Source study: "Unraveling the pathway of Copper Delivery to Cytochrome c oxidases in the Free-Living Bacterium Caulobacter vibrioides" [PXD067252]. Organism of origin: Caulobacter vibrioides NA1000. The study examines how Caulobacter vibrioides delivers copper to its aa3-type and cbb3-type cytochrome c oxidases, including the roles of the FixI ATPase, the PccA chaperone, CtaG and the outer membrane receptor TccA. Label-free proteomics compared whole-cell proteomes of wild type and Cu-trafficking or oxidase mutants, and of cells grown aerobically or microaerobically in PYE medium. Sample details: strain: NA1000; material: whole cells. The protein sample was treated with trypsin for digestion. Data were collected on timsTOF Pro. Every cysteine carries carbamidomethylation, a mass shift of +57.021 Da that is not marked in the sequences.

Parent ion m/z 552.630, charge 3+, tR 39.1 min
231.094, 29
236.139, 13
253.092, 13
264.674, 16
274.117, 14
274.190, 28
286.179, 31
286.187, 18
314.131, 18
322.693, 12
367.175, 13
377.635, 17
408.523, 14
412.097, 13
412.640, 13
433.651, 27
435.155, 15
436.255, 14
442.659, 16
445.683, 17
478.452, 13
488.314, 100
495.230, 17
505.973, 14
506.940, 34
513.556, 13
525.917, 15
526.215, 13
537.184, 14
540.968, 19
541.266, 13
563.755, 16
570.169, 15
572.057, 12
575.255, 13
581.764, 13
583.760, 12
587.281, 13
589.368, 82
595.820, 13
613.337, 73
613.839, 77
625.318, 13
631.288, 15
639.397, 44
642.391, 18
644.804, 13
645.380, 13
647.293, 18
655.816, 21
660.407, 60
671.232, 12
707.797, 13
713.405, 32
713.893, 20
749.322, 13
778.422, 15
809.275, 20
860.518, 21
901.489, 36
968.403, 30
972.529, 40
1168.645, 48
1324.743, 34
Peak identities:
231.094  b2
314.131  b3-H2O
613.337  y11^2
613.839  y11^2 13C
625.318  b12-H2O^2
639.397  y5
713.405  y13^2
901.489  y7
972.529  y8
1168.645  y10
1324.743  y12
Possible identities:
1. TETVGPVAFDHLLTR [moderate]
2. TETVGPVAFDHLITR [very low]
I/L variants: identical fragment masses.
Precursor neutral mass: 1654.868 Da